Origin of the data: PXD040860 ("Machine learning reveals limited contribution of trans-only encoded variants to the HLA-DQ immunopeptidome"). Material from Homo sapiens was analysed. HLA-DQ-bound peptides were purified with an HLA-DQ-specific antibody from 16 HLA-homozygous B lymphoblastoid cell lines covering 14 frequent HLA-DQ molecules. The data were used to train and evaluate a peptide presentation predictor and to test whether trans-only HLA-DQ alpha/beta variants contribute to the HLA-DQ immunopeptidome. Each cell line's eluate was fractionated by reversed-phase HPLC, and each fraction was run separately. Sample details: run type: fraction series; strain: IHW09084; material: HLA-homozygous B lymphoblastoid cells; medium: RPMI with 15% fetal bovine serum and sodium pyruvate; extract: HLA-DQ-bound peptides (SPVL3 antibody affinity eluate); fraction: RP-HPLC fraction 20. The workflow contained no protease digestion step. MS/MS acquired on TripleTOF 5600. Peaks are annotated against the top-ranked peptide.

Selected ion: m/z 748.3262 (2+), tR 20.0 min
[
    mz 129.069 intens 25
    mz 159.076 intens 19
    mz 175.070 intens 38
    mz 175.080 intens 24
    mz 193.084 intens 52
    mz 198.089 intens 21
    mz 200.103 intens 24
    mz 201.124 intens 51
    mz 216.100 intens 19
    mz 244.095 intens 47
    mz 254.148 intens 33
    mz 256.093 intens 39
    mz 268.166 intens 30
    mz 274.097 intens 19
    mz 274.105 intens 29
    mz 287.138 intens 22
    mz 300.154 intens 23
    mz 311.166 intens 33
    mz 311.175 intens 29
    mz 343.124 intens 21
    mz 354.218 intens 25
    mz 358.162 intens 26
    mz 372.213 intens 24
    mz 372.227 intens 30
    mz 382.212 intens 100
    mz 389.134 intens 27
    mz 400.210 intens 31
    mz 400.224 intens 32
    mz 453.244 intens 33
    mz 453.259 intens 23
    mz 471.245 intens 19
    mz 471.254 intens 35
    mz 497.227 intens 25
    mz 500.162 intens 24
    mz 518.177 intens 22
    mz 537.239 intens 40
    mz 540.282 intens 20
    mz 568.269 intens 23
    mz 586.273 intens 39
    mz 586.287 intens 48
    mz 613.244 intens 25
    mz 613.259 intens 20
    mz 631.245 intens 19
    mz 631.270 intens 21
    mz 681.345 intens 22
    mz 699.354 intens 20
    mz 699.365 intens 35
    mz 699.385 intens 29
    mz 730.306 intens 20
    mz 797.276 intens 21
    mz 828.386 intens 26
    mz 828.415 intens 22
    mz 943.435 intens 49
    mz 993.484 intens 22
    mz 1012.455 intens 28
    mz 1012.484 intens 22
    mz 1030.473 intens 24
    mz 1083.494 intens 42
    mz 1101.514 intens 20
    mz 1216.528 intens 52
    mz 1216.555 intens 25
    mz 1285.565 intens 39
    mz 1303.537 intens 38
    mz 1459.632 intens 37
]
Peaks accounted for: 193.084 y2 | 797.276 y8 | 200.103 b3 | 287.138 b4 | 400.224 b5 | 471.254 b6 | 586.287 b7 | 699.365 b8 | 828.415 b9 | 943.435 b10 | 1030.473 b11 | 1101.514 b12 | 1216.528 b13 | 175.070 y2-18 | 382.212 b5-18 | 453.244 b6-18 | 568.269 b7-18 | 681.345 b8-18 | 1012.455 b11-18 | 1083.494 b12-18 | 1285.565 b14-18 | 372.227 a5 | 198.089 GAS-18 internal | 216.100 GAS internal | 256.093 DSA-18 internal | 274.105 DSA internal | 300.154 LAD internal | 358.162 DLE internal | 389.134 DSAD internal
Peptide call: AGASLADLEDSADSSS [almost certain]
Mods: none; Calculated monoisotopic mass: 1494.6322 Da; Bonds covered: 12 of 15; Protein: Integral membrane protein DGCR2/IDD (DGCR2, P98153); Residues: 500-515; Organism: Homo sapiens; Neutral mass: 1494.638 Da